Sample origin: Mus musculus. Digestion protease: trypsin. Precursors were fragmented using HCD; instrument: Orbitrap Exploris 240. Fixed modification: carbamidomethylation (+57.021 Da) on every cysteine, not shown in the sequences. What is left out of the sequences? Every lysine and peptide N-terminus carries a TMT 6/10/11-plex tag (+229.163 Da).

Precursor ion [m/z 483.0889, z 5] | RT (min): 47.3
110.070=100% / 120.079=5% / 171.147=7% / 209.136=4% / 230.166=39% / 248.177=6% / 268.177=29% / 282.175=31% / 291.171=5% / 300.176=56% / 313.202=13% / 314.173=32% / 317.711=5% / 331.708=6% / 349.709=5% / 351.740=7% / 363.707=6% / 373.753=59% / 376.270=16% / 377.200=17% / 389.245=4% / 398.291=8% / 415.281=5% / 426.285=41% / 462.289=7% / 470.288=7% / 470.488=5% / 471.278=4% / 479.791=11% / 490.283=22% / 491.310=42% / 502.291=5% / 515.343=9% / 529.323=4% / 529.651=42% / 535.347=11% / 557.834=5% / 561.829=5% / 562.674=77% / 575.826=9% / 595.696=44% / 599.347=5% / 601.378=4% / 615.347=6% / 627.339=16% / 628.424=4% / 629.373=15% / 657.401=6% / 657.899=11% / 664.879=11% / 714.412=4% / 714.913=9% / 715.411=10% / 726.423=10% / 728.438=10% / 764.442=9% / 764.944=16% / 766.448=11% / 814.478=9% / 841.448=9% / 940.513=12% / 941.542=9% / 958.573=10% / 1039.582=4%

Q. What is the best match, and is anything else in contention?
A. M[Oxidation]LHVVDGKVPDTLRK - 0.99

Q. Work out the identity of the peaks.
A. {"376.270": "y1", "373.753": "y4++", "958.573": "y6", "479.791": "y6++", "529.323": "y7++", "491.310": "y9+++", "529.651": "y10+++", "562.674": "y11+++", "595.696": "y12+++", "377.200": "b1", "490.283": "b2", "627.339": "b3", "314.173": "b3++", "363.707": "b4++", "515.343": "y2-NH3", "628.424": "y3-NH3", "941.542": "y6-NH3", "471.278": "y6-NH3++", "426.285": "b2-CH4SO", "462.289": "a2", "599.347": "a3", "470.288": "prec-CH4SO^5", "415.281": "int. GK", "629.373": "int. VDGK", "110.070": "Imm-H", "230.166": "intact tag", "470.488": "prec-CH4SO^5 isotope"}

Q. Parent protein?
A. Ubiquitin carboxyl-terminal hydrolase 32 (Usp32, F8VPZ3), residues 119 to 133.

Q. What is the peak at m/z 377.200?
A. The peak at m/z 377.200 comes from b1, that is, the first residue (M), charge 1+.

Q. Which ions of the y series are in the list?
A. y1, y4, y6, y7, y9, y10, y11 and y12.

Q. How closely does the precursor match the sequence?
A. Theoretical m/z 483.0941; mass error -10.7 ppm.